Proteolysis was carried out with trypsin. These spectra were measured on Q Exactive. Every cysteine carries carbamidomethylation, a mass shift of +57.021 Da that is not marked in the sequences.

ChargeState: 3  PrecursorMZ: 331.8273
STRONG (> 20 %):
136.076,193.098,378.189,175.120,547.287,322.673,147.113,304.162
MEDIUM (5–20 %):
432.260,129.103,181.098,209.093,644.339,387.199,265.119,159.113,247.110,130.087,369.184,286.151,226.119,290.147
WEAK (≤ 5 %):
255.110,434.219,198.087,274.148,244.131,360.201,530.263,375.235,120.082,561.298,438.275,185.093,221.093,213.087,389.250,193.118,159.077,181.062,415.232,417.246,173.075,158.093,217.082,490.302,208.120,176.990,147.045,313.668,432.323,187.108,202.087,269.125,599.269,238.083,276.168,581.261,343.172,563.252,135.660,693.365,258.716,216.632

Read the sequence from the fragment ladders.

Precursor record: m/z 331.8273 | charge 3+ | neutral mass 992.460 Da.

Reading from the C-terminal end, the y series starts at water plus a proton (19.018):
y1 175.120: +156.102 = R
y2 304.162: +129.042 = E
y3 432.260: +128.098 = K
y4 547.287: +115.027 = D
y5 644.339: +97.052 = P
From the last y ion to the whole peptide (MH+): 349.13 = maybe W + Y; order not shown

Reading, N- to C-terminus: <gap 349.13>PDKER (unresolved stretches are given as masses).

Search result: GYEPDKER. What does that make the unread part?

349.13 Da is GYE, whose residues add up to 349.127.
Whole peptide: calculated 992.456 Da, measured 992.460.

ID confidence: 0.99
Identified fragments: 136.076 -> imm. Y, 158.093 -> y1-17, 175.120 -> y1, 185.093 -> int PD-28, 193.098 -> a2, 208.120 -> y3-17^2, 213.087 -> int PD, 216.632 -> y3^2, 221.093 -> b2, 244.131 -> int DK, 274.148 -> y4^2, 286.151 -> y2-18, 304.162 -> y2, 313.668 -> y5-18^2, 322.673 -> y5^2, 378.189 -> y6-18^2, 387.199 -> y6^2, 415.232 -> y3-17, 432.260 -> y3, 530.263 -> y4-17, 547.287 -> y4, 644.339 -> y5